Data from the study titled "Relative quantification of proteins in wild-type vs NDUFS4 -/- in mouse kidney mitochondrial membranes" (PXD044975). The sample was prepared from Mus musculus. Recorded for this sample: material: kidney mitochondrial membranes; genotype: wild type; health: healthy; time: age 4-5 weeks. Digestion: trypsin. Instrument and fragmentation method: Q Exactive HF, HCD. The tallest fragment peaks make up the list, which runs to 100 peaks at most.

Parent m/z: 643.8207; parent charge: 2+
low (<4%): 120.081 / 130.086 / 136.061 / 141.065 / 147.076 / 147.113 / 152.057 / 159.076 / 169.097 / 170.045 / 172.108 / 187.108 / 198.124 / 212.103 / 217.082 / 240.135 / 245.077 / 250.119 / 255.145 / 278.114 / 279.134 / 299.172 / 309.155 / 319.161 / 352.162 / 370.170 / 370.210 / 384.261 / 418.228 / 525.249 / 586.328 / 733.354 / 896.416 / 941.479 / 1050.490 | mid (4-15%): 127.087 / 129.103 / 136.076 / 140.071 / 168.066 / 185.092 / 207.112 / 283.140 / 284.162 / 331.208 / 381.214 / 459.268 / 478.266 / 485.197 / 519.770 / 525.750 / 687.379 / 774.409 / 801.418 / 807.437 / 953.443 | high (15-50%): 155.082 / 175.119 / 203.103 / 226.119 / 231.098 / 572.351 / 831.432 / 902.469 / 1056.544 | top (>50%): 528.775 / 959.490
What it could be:
- TEPGAGSDLQGVR (high, 99%)
PTMs: none | Error: +0.5 ppm | Matched intensity: 75% | Cleavages seen: 10 of 12 | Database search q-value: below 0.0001 | Protein's organism: Mus musculus | Neutral mass: 1285.627 Da | Cleavage: one end was not made by the enzyme | Stretches of unproven order: T1-E2, G11-V12
What each peak is: 127.09 = int(PG-CO) | 155.08 = int(PG) | 175.12 = y1 | 203.10 = a2 | 226.12 = int(PGA) | 231.10 = b2 | 283.14 = int(PGAG) | 299.17 = int(LQG) | 331.21 = y3 | 370.17 = int(PGAGS) | 459.27 = y4 | 485.20 = int(PGAGSD) | 519.77 = y11-H2O++ | 528.78 = y11++ | 572.35 = y5 | 687.38 = y6 | 774.41 = y7 | 831.43 = y8 | 902.47 = y9 | 941.48 = y10-H2O | 959.49 = y10 | 1056.54 = y11